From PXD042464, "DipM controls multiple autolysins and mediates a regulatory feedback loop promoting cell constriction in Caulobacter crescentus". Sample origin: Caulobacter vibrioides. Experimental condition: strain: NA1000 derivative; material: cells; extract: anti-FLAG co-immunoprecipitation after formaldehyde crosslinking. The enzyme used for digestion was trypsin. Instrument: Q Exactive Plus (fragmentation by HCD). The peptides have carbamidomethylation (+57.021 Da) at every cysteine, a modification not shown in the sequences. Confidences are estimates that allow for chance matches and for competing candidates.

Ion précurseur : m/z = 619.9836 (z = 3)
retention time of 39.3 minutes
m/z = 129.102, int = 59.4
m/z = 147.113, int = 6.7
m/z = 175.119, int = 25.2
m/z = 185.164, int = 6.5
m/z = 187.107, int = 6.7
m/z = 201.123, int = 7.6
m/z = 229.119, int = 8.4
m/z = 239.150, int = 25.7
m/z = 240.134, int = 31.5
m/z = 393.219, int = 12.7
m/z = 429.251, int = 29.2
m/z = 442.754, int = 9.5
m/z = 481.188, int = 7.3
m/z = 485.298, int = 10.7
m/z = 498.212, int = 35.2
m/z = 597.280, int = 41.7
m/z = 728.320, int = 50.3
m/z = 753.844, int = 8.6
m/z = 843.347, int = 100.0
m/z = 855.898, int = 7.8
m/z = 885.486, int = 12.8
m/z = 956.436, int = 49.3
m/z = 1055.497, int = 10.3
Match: QKFGKDVVIDMVCYR - 0.99
Monoisotopic mass: 1856.9277 Da
Intensity explained: 76%
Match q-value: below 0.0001
Protein match: 2-oxoglutarate dehydrogenase E1 component (sucA, A0A0H3C4B5)
Location: 481-495
Neutral mass: 1856.929 Da
Marked peaks:
843.35	y6
728.32	y5
956.44	y7
597.28	y4
498.21	y3
240.13	b2-NH3
239.15	b2-H2O
175.12	y1
885.49	b8-NH3
393.22	b7-H2O++
1055.50	y8
442.75	b8-H2O++
229.12	int(ID)
201.12	int(ID-CO)
481.19	y3-NH3